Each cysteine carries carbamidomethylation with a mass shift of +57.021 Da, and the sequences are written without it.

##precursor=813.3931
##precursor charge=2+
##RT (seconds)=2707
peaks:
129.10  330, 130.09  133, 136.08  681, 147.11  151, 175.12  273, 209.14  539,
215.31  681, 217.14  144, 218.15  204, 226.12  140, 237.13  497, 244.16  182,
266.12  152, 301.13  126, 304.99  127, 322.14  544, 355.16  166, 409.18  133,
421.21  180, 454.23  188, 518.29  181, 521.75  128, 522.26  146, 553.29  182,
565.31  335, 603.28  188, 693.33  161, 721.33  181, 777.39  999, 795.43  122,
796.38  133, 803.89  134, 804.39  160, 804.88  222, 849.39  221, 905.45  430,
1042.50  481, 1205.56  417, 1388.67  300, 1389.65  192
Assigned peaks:
- y1 +R, 175.12
- y4 +IYN, 565.31
- y6 +PD, 777.39
- y7 +Q, 905.45
- y8 +H, 1042.50
- y8^2, 521.75
- y9 +Y, 1205.56
- y9^2, 603.28
- b3 +TGY, 322.14
- b4 +V, 421.21
- b6 +YH, 721.33
- b7 +Q, 849.39
- a6, 693.33
- parent-H2O^2, 804.39
- parent-NH3^2, 804.88
- internal QP, 226.12
- internal HQ, 266.12
- internal YH, 301.13
- internal QPDI, 454.23
- Imm-Y, 136.08
Proposed peptide: TGYVYHQPDIYNR
Confidence: 99%
Modifications: none
Elemental formula: C74H104N20O22
Bonds covered: 7 of 12
Order not shown by the fragments: T1-Y3, P8-D9, I10-N12

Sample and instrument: Peptides were generated by digestion with trypsin. Instrument: Q Exactive HF-X (fragmentation by HCD).